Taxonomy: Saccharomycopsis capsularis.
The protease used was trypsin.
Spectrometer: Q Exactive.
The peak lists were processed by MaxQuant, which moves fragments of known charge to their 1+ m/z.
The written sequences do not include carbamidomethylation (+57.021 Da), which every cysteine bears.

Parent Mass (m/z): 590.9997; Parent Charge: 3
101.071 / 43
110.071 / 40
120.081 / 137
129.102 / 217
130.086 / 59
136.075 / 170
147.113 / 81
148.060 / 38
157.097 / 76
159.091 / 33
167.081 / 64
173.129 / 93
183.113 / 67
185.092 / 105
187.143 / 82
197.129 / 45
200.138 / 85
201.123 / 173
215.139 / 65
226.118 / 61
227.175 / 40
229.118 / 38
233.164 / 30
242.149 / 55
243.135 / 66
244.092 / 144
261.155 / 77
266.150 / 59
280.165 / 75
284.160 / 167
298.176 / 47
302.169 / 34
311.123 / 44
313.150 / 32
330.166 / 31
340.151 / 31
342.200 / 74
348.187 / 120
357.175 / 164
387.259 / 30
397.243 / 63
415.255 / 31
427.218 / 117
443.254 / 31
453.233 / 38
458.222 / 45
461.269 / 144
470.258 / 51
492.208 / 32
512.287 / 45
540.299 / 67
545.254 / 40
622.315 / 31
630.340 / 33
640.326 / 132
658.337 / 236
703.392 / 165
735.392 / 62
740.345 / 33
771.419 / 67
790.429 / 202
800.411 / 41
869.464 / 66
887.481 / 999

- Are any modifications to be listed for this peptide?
  No, there is none to report.

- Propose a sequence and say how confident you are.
    ISTIQDILPSLELSNK	0.99

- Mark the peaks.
  * 147.113 = y1
* 261.155 = y2
* 348.187 = y3
* 461.269 = y4
* 703.392 = y6
* 790.429 = y7
* 887.481 = y8
* 201.123 = b2
* 302.169 = b3
* 415.255 = b4
* 658.337 = b6
* 771.419 = b7
* 129.102 = y1-18
* 130.086 = y1-17
* 443.254 = y4-18
* 869.464 = y8-18
* 183.113 = b2-18
* 284.160 = b3-18
* 397.243 = b4-18
* 640.326 = b6-18
* 173.129 = a2
* 387.259 = a4
* 630.340 = a6
* 157.097 = PS-28 internal
* 167.081 = PS-18 internal
* 185.092 = PS internal
* 187.143 = TI-28 internal
* 197.129 = TI-18 internal
* 215.139 = TI internal
* 227.175 = IL internal
* 229.118 = DI internal
* 242.149 = IQ internal
* 243.135 = LE internal
* 244.092 = QD internal
* 280.165 = LPS-18 internal
* 298.176 = LPS internal
* 330.166 = SLE internal
* 342.200 = DIL internal
* 357.175 = IQD internal
* 427.218 = PSLE internal
* 458.222 = TIQD internal
* 470.258 = IQDI internal
* 540.299 = PSLEL internal
* 101.071 = Q immonium

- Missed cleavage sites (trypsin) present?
  None were missed.

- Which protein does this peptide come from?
  Chaperone ATPase (DASC09_038760, A0AAV5QPB2, Saccharomycopsis crataegensis), residues 248 to 263.